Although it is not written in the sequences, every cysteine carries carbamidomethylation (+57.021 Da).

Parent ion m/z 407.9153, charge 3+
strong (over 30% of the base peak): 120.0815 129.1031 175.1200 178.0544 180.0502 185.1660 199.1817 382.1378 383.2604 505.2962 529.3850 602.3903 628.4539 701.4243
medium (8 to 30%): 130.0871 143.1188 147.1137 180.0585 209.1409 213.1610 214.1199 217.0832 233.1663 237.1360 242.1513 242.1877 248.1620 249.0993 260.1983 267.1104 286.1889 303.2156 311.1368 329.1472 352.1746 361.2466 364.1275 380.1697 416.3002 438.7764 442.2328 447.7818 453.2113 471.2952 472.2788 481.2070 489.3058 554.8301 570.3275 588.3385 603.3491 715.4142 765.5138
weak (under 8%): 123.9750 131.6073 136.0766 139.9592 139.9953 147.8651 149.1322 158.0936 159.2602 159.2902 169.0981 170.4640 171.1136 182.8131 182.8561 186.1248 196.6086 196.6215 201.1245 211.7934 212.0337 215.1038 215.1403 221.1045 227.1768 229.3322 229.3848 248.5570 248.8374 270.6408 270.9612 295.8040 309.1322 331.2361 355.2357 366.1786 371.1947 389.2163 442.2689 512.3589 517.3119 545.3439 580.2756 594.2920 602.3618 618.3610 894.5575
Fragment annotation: y1-NH3+ (158.0936) | y1+ (175.1200) | a2+ (185.1660) | b2+ (213.1610) | y2-NH3+ (286.1889) | y2+ (303.2156) | int. DEH-H2O (364.1275) | int. EHV (366.1786) | int. DEH (382.1378) | y6++ (383.2604) | y3+ (416.3002) | y7-H2O++ (438.7764) | y7++ (447.7818) | int. VDEH (481.2070) | y8++ (505.2962) | y4-NH3+ (512.3589) | y4+ (529.3850) | y9++ (554.8301) | b5+ (594.2920) | y5+ (628.4539) | y6+ (765.5138) | y7+ (894.5575)
Candidates:
* LVDEHVLIKR (0.99)
Modified residues: none | Theoretical neutral mass: 1220.7241 Da | Precursor mass error: -0.0 ppm | Bonds covered: 9 of 9 | Residues the ladder does not order: none

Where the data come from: The sample originates from Candidatus Kuenenia stuttgartensis. For digestion, trypsin was used. Mass spectrometer Orbitrap Fusion, fragmentation HCD.